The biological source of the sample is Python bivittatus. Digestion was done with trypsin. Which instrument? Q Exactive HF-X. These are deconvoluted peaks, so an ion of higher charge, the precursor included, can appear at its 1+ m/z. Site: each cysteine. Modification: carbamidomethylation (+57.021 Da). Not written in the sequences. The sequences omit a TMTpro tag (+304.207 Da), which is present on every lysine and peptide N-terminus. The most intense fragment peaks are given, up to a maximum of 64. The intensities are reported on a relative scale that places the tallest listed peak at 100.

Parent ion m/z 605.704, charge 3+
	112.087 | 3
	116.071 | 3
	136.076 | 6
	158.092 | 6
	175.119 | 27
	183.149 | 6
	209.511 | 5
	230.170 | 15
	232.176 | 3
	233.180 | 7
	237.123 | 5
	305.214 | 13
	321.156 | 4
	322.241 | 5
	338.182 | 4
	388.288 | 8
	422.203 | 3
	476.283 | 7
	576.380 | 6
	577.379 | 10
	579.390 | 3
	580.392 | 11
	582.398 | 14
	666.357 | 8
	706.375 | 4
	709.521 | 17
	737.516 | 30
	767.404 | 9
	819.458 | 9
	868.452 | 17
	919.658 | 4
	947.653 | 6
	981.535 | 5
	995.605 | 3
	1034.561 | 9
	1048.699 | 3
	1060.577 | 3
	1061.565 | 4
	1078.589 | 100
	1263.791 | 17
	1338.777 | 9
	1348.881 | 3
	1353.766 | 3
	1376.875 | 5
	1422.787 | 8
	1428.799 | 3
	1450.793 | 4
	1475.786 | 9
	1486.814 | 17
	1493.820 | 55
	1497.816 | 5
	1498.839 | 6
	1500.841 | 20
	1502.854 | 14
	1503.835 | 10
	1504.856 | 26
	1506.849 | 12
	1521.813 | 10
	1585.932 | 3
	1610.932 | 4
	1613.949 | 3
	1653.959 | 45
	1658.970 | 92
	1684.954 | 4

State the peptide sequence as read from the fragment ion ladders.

The 3+ precursor ion, m/z 605.704, has neutral mass 1814.090 Da.

y series, read from the C-terminus, starting from water plus a proton (19.018):
y1 175.119: +156.101 = R
y2 338.182: +163.063 = Y
y(n) 666.357: +328.175 = a gap of unknown composition
y(n) 767.404: +101.047 = T
y(n) 868.452: +101.048 = T
y(n) 981.535: +113.083 = L/I
y(n) 1078.589: +97.054 = P
The last y ion falls 736.51 short of MH+, which corresponds to K(+304.21) with the terminal +304.21

Here is the b series, read from the N-terminus and starting from a proton (1.007):
b1 737.516: +736.509 = K(+304.21) with the terminal +304.21
b3 947.653: +210.137 = a gap consistent with L/I + P
b4 1048.699: +101.046 = T
b(n) 1263.791: +215.092 = a gap consistent with N + T, or Q + S
b(n) 1376.875: +113.084 = L/I
Remainder from the last b ion to MH+ minus water: 420.21 = a gap of unknown composition

b 1263.791 plus y 666.357 differs from the neutral mass plus two protons by 114.04 = tentatively N, or G + G
b 1376.875 plus y 338.182 differs from the neutral mass plus two protons by 101.05 = T

Combined: KPLTT[gap 114.04]LTYR. These steps give only the mass of each gap. L is written for L/I.

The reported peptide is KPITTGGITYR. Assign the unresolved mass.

- GG: calculated 114.043, observed 114.04
Whole peptide: calculated 1814.091 Da, measured 1814.090.

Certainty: 0.99
Fragment assignments:
m/z 112.087: imm R-NH3
m/z 136.076: imm Y
m/z 158.092: y1-NH3
m/z 175.119: y1
m/z 305.214: cleaved tag
m/z 321.156: y2-NH3
m/z 338.182: y2
m/z 422.203: y3-NH3
m/z 666.357: y6
m/z 709.521: a1
m/z 737.516: b1
m/z 767.404: y7
m/z 868.452: y8
m/z 919.658: a3
m/z 947.653: b3
m/z 981.535: y9
m/z 1048.699: b4
m/z 1060.577: y10-H2O
m/z 1061.565: y10-NH3
m/z 1078.589: y10
m/z 1263.791: b7
m/z 1348.881: a8
m/z 1376.875: b8